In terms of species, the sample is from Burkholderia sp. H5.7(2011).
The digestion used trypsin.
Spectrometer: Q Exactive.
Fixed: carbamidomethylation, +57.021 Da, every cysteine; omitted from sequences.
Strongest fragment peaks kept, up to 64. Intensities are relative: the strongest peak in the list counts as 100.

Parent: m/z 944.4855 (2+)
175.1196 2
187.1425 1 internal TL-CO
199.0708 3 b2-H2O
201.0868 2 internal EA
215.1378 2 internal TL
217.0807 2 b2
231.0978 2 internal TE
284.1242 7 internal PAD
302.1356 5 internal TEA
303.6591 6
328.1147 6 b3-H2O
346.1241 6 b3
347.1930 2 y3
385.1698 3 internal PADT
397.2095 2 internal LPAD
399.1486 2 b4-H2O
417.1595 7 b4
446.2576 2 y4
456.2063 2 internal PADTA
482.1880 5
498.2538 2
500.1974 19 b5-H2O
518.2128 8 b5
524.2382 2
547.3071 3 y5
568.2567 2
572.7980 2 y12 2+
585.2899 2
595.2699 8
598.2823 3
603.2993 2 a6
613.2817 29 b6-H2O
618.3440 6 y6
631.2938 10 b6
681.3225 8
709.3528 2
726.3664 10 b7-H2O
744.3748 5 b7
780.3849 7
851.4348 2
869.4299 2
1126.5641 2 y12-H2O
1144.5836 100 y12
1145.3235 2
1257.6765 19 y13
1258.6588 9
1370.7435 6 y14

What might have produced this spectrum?
DTEATLLPADTAAATVAEK
Assignment confidence: confident, 99%

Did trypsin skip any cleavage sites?
No site was missed.

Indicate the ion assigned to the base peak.
For m/z 1144.5836, the assignment is y12: the last 12 residues (PADTAAATVAEK), charge 1+.

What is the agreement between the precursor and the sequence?
Calculated m/z 944.4809 implies an error of +4.8 ppm.